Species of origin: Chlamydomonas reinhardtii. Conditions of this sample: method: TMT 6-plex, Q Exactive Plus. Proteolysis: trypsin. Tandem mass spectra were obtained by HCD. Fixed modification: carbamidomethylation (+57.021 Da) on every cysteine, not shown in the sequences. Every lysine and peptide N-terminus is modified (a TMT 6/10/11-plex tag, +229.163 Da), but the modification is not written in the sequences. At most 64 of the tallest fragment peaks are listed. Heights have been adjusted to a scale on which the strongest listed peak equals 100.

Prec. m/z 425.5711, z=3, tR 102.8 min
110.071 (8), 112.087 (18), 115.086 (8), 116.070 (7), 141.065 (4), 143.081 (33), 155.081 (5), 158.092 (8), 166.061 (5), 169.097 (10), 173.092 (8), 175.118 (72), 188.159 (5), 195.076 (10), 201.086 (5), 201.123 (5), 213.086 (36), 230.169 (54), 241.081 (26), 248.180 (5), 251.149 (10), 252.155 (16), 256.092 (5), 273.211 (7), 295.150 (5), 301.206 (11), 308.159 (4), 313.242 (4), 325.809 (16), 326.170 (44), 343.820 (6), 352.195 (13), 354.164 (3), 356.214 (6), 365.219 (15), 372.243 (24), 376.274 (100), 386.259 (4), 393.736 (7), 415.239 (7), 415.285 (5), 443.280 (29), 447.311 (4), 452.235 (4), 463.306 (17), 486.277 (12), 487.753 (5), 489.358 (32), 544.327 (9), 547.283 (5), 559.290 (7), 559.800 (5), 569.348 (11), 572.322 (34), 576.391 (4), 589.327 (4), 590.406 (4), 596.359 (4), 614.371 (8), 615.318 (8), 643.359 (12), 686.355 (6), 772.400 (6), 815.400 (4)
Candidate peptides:
1. AAAEAEATRR - 99%
Modified residues: only the fixed ones; Calculated monoisotopic mass: 1273.6942 Da; Mass error: -2.1 ppm; Explained intensity: 42%; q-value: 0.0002; Source protein: Uncharacterized protein (CHLRE_07g354850v5, A0A2K3DLM1); Species: Chlamydomonas reinhardtii; Order taken from the database: A7-R9
Assigned peaks: [(175.12, "y1"), (230.17, "cleaved tag"), (572.32, "b4"), (443.28, "b3"), (372.24, "b2"), (112.09, "imm. R-NH3"), (252.16, "y4++"), (352.20, "y6++"), (486.28, "y4-NH3"), (643.36, "b5"), (301.21, "b1"), (544.33, "a4"), (158.09, "y1-NH3"), (615.32, "y5-NH3"), (273.21, "a1"), (415.24, "y3-NH3"), (686.36, "y6-NH3"), (772.40, "b6"), (487.75, "y9++"), (415.29, "a3"), (308.16, "y5-NH3++"), (452.24, "y8++"), (815.40, "y7-NH3")]